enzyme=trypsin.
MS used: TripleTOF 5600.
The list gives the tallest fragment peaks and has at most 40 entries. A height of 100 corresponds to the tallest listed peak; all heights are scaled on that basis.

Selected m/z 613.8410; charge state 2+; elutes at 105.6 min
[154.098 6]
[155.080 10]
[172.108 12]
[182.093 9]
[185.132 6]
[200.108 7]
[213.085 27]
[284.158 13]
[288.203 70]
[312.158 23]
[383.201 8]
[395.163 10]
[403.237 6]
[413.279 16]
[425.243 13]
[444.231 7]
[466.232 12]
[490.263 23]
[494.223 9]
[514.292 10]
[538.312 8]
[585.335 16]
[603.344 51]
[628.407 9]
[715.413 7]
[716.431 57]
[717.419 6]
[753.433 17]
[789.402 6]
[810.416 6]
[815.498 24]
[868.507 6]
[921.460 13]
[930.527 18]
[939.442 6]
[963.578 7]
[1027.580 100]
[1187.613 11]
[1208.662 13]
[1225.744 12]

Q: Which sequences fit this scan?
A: QAPDVIISDIR
Match confidence: 99%

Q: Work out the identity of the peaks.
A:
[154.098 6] unassigned
[155.080 10] unassigned
[172.108 12] a2
[182.093 9] b2-18
[185.132 6] unassigned
[200.108 7] unassigned
[213.085 27] internal PD
[284.158 13] unassigned
[288.203 70] y2
[312.158 23] internal PDV
[383.201 8] unassigned
[395.163 10] b4-17
[403.237 6] unassigned
[413.279 16] internal VIIS
[425.243 13] internal PDVI
[444.231 7] unassigned
[466.232 12] unassigned
[490.263 23] y4
[494.223 9] b5-17
[514.292 10] y9(2+)
[538.312 8] unassigned
[585.335 16] y5-18
[603.344 51] y5
[628.407 9] unassigned
[715.413 7] unassigned
[716.431 57] y6
[717.419 6] unassigned
[753.433 17] unassigned
[789.402 6] unassigned
[810.416 6] unassigned
[815.498 24] y7
[868.507 6] unassigned
[921.460 13] b9-18
[930.527 18] y8
[939.442 6] unassigned
[963.578 7] unassigned
[1027.580 100] y9
[1187.613 11] unassigned
[1208.662 13] unassigned
[1225.744 12] unassigned

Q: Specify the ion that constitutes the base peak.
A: m/z: 1027.580 | Ion: y9 | Description: the last 9 residues (PDVIISDIR), charge 1+

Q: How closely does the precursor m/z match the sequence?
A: The expected m/z is 613.8406, making the error +0.6 ppm.

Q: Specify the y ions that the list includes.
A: y2, y4, y5, y6, y7, y8 and y9.

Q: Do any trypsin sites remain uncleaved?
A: The peptide contains none.